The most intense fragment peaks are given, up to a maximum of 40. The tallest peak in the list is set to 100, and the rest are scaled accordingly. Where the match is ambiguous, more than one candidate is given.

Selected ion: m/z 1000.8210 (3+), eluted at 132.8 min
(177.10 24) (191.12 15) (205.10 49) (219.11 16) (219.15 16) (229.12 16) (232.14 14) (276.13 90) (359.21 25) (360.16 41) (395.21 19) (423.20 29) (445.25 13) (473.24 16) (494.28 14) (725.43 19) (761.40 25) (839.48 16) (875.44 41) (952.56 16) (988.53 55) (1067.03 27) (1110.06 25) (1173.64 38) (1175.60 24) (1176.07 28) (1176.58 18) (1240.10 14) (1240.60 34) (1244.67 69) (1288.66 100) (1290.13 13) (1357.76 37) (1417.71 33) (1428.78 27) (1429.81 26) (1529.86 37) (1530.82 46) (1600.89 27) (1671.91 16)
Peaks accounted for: 232.14 = y2, 761.40 = y7, 875.44 = y8, 988.53 = y9, 1173.64 = y10, 1244.67 = y11, 1357.76 = y12, 1428.78 = y13, 1529.86 = y14, 1600.89 = y15, 1671.91 = y16, 1110.06 = y21^2, 1240.10 = y23^2, 205.10 = b2, 276.13 = b3, 423.20 = b4, 177.10 = a2, 395.21 = a4, 191.12 = int FA-CO, 219.11 = int FA, 229.12 = int VE, 360.16 = int VEM, 473.24 = int VELM, 1240.60 = y23^2+i
Putative peptide: GFAFVEMSTDDEAATAIAK[+57.0215]LNGVELMGR [0.90]
Molecular formula: C129H206N34O44S2; Calculated monoisotopic mass: 2999.4369 Da; Matched intensity: 64%; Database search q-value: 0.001; Protein match: RNA-binding protein (B9G79_11775, A0A1Z3N9T6); Residues: 45-72; Precursor neutral mass: 2999.441 Da

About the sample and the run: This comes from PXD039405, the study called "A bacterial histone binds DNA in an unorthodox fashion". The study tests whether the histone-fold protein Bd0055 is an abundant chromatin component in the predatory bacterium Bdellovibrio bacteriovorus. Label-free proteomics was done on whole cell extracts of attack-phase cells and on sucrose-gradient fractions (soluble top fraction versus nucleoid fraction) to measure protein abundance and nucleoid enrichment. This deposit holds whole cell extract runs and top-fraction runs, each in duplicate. Proteins were digested with trypsin. Fragmentation used: HCD.